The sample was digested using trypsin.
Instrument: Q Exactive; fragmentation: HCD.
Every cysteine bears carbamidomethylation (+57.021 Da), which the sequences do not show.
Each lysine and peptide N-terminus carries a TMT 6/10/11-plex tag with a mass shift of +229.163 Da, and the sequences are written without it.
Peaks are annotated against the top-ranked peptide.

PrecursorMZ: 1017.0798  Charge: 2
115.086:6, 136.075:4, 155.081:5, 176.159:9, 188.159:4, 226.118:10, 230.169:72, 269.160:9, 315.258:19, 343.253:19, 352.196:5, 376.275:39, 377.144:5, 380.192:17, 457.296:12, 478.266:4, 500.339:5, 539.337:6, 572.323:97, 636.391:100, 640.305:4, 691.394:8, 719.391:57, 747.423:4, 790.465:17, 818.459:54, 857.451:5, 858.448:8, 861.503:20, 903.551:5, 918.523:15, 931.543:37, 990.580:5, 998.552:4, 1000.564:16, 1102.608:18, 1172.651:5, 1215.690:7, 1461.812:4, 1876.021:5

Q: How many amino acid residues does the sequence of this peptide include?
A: It contains 14 residues.

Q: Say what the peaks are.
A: 376.275 is y1 +K, 539.337 is y2 +Y, 636.391 is y3 +P, 861.503 is y5 +PQ, 918.523 is y6 +G, 1102.608 is y8 +SP, 1215.690 is y9 +L, 343.253 is b1 +I, 457.296 is b2 +N, 572.323 is b3 +D, 719.391 is b4 +F, 818.459 is b5 +V, 931.543 is b6 +L, 1172.651 is b9 +SPG, 747.423 is y4-NH3, 998.552 is y7-NH3, 1000.564 is b7-H2O, 315.258 is a1, 691.394 is a4, 790.465 is a5, 903.551 is a6, 155.081 is int PG, 226.118 is int PQ, 377.144 is int NDF, 380.192 is int PGPQ, 640.305 is int PGPQPY, 136.075 is immonium Y, 230.169 is intact tag

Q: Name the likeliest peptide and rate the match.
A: INDFVLSPGPQPYK
Estimated confidence: 99%